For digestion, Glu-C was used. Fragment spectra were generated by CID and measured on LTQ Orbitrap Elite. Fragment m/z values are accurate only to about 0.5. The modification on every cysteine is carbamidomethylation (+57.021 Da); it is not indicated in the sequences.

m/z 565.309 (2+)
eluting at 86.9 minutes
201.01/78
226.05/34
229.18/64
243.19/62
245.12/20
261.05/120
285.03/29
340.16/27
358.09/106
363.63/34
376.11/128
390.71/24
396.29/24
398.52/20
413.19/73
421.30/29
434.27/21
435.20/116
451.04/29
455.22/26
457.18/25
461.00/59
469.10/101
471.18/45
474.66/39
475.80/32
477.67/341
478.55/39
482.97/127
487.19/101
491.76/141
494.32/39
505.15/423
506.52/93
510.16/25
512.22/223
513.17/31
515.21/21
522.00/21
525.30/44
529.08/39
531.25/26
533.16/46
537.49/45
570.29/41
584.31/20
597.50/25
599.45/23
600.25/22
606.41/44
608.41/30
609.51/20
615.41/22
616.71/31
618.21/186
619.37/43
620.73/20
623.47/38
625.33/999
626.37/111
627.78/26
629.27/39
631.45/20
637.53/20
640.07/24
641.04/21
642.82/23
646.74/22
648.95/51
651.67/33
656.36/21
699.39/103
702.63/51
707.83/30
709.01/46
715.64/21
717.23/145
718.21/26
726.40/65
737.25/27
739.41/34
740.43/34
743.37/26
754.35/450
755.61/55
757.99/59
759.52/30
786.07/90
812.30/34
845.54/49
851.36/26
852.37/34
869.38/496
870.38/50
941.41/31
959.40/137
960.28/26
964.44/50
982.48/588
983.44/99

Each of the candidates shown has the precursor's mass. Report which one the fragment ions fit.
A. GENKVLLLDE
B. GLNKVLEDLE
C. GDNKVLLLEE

B (GLNKVLEDLE).

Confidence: very high
Peaks accounted for:
  625.33 b6
  982.48 b9
  869.38 b8
  754.35 b7
  505.15 y4
  512.22 b5
  618.21 y5
  717.23 y6
  491.76 b9(2+)
  959.40 y8
  376.11 y3
  261.05 y2
  435.20 b8(2+)
  626.37 b6 iso1
  358.09 y3-H2O
  487.19 y4-H2O
  983.44 b9 iso1
  413.19 b4
  964.44 b9-H2O
  870.38 b8 iso1
  619.37 y5 iso1
  494.32 b5-H2O
  852.37 b8-NH3
  513.17 b5 iso1
  941.41 y8-H2O
  285.03 b3
  718.21 y6 iso1
  960.28 y8 iso1
  851.36 b8-H2O